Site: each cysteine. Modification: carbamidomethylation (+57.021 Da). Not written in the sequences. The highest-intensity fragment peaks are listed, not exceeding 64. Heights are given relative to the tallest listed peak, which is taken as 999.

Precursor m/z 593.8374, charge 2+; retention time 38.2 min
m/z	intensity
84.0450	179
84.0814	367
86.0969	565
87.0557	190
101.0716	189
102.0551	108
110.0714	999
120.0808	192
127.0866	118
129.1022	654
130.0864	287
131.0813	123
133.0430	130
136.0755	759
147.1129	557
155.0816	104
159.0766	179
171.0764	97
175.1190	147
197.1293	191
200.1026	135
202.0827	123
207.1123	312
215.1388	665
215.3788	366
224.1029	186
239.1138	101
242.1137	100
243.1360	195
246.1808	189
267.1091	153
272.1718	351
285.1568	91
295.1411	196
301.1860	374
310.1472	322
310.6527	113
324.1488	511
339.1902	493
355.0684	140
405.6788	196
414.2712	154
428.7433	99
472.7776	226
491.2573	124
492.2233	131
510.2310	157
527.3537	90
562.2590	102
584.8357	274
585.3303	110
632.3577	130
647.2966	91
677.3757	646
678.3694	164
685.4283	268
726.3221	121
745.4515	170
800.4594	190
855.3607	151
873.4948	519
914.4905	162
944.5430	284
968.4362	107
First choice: EIAQLKEEVK, near certain
Modifications: none
Precursor error: -0.2 ppm
Explained intensity: 36%
Cleavages seen: 6 of 9
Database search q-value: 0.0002
Precursor neutral mass: 1185.660 Da
Peak labels: 84.0450: immonium E-H2O | 84.0814: immonium K-NH3 | 86.0969: immonium L/I | 101.0716: immonium Q | 102.0551: a1 | 129.1022: y1-H2O | 130.0864: y1-NH3 | 147.1129: y1 | 215.1388: a2 | 243.1360: b2 | 246.1808: y2 | 428.7433: y7-NH3++ | 472.7776: y8++ | 584.8357: precursor-H2O++ | 585.3303: precursor-NH3++ | 632.3577: y5 | 745.4515: y6 | 873.4948: y7 | 944.5430: y8

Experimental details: Cleaved with trypsin. Note that the data were acquired on Q Exactive HF-X with HCD fragmentation.